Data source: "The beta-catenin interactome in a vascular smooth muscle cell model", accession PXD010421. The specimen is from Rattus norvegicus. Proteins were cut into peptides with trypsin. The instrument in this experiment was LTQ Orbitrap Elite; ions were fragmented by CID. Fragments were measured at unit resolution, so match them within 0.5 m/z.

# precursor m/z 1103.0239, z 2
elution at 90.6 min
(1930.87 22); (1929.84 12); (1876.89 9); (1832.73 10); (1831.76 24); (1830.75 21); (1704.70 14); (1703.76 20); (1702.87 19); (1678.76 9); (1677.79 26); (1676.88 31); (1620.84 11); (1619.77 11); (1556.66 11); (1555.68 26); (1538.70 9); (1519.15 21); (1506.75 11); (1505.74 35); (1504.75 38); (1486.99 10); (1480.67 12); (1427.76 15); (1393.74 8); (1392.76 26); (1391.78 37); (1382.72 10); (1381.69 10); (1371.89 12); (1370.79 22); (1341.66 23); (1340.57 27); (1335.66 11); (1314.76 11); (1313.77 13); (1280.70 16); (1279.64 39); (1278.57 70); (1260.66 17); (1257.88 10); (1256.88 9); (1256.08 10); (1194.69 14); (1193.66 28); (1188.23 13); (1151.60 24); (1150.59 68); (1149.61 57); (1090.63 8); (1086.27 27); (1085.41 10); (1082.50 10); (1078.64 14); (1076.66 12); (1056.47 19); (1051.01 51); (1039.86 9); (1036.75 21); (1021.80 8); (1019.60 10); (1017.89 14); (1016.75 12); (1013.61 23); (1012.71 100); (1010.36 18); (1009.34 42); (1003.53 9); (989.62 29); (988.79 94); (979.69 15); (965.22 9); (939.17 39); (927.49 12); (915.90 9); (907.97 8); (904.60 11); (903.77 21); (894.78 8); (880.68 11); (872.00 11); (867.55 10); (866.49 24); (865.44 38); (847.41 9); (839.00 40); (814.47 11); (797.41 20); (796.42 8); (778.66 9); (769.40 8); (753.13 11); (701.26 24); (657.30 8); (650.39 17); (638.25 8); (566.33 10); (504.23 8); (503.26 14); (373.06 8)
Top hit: GD[Carbamidomethyl]VAEGDLIEHFSQFGAVEK (tentative, 40%); or [Carbamidomethyl]-GDVAEGDLIEHFSQFGAVEK (doubtful, 25%)
Same sequence; the site is what is uncertain.
Measured neutral mass: 2204.033 Da
Peak labels for the leading candidate:
- 1012.71: y9
- 988.79: y18^2
- 1278.57: y11
- 1149.61: y10
- 839.00: y15^2
- 939.17: y17^2
- 1279.64: y11+i
- 865.44: y8
- 1504.75: y13
- 1391.78: y12
- 1505.74: y13+i
- 1676.88: y15
- 1193.66: b11
- 1340.57: b12
- 1677.79: y15+i
- 1555.68: b14
- 1392.76: y12+i
- 701.26: b7
- 866.49: y8+i
- 1831.76: b17+i
- 1013.61: y9+i
- 1341.66: b12+i
- 1830.75: b17
- 1703.76: b15+i
- 1702.87: b15
- 1056.47: b10
- 650.39: y6
- 1427.76: b13
- 1194.69: b11+i
- 503.26: y5
- 1929.84: b18
- 927.49: b9
- 1619.77: y14
- 753.13: y13^2
- 1620.84: y14+i
- 814.47: b8
- 1556.66: b14+i
- 1538.70: b14-NH3
- 1876.89: y17
- 847.41: y8-H2O
- 796.42: b8-H2O
- 769.40: b14-H2O^2